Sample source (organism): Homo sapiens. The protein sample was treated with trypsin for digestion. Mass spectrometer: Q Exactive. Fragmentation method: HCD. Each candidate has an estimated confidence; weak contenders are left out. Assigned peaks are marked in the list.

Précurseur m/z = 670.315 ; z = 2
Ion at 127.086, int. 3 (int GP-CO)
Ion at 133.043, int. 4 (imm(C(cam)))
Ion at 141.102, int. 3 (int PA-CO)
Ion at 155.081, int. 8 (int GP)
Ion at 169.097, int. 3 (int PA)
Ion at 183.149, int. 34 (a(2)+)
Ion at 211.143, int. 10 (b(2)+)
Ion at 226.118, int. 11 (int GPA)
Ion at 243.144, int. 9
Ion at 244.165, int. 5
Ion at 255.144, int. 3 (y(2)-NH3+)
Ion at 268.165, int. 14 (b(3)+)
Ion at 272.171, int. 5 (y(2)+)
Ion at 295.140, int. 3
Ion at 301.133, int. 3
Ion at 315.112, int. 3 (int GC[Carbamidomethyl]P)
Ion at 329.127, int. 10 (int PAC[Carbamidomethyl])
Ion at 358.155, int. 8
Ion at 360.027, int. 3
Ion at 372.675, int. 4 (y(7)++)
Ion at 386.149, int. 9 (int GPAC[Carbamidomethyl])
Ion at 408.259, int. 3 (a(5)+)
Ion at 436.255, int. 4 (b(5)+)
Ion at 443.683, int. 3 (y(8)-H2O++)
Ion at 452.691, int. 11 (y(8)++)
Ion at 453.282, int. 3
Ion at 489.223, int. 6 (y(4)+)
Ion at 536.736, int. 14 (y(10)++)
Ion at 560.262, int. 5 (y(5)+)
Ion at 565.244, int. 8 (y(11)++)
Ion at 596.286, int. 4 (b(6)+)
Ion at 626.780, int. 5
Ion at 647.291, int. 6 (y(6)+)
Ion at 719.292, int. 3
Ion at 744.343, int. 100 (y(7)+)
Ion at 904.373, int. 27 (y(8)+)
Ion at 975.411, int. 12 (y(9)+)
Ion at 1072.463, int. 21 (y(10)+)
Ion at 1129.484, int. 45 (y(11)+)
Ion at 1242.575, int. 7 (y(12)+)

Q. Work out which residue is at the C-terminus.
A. Arginine, R.

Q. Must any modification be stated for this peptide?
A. Yes (carbamidomethylation on C6 and carbamidomethylation on C11).

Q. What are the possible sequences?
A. PLGPAC[Carbamidomethyl]PSAGC[Carbamidomethyl]PR
Assignment confidence: 0.99
Alternatives: none

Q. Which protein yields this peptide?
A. Solute carrier family 15 member 3 (SLC15A3, Q8IY34), residues 138 to 150.

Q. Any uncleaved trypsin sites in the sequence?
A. There are none.

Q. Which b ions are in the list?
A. b2, b3, b5 and b6.

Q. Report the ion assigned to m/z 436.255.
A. Ion b(5)+ is the peak at m/z 436.255: the first 5 residues (PLGPA), charge 1+.